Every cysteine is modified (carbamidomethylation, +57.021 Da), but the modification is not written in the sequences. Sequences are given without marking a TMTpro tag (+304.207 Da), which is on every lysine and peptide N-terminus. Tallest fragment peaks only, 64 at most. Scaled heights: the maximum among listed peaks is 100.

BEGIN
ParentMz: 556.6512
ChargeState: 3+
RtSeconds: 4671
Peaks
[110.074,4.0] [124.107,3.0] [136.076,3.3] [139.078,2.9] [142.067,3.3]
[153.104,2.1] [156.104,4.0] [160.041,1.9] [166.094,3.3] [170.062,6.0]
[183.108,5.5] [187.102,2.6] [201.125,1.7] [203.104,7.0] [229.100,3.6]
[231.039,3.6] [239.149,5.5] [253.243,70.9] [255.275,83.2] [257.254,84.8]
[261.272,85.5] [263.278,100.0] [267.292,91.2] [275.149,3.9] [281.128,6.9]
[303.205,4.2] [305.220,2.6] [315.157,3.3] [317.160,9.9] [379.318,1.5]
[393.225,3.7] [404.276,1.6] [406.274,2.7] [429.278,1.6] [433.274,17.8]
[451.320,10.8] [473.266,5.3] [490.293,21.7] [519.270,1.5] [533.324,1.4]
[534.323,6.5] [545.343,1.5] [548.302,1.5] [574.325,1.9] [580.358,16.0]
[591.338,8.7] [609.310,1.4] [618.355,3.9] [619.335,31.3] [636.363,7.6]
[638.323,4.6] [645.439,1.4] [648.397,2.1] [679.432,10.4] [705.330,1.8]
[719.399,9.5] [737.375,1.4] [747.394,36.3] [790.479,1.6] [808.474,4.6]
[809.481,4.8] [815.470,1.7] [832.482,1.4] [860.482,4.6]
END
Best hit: QGEQLEVEK (very strong)
Elemental formula: C60[13C]14H124N14[15N]4O24
Precursor mass error: -4.1 ppm
Backbone bonds with an ion: 8 of 8
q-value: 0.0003
Neutral mass: 1666.932 Da
Residues the ladder does not order: none
Interpreted peaks: 747.394 b(4), 619.335 b(3), 490.293 b(2), 433.274 b(1), 580.358 y(2), 451.320 y(1), 679.432 y(3), 719.399 a(4), 591.338 a(3), 473.266 b(2)-17, 809.481 y(4) iso1, 860.482 b(5), 808.474 y(4), 832.482 a(5)

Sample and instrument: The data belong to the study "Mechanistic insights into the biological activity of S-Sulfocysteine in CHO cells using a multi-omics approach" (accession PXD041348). organism=Cricetulus griseus. Experimental condition: run type: fraction series; strain: CHO-K1 GS; material: cells; extract: tryptic peptides, high pH reversed-phase fraction; fraction: fraction 1. Proteins were digested with trypsin. MS instrument: timsTOF Pro.